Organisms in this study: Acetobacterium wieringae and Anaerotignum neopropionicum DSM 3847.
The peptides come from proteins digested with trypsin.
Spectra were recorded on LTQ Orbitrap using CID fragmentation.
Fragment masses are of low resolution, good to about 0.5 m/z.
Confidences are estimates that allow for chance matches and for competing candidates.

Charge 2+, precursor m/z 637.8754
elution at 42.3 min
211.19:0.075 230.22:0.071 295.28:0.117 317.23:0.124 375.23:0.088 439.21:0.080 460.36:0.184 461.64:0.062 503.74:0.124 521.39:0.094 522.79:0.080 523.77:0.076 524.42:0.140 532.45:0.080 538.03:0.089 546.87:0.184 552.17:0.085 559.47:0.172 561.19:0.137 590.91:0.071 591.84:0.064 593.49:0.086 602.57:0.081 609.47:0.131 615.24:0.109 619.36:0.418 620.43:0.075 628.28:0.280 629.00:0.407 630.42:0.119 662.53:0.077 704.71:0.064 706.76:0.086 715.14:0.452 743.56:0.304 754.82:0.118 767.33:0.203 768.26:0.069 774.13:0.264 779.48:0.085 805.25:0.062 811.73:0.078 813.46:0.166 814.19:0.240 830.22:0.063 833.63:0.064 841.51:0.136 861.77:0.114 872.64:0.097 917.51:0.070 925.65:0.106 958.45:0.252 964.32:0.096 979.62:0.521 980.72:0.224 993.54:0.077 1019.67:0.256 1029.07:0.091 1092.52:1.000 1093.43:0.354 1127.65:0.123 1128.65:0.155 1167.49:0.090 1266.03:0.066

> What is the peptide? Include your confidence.
AALFEIEAIAVK
Certainty: 0.99

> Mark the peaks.
629.00 = parent-H2O++, 743.56 = y7, 1019.67 = y9, 958.45 = b9, 1128.65 = b11, 317.23 = y3, 630.42 = y6, 872.64 = y8, 375.23 = a4, 602.57 = y11++, 532.45 = b5

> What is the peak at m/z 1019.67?
The signal at m/z 1019.67 corresponds to y9, namely the last 9 residues (FEIEAIAVK), charge 1+.

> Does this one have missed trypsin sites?
The peptide contains none.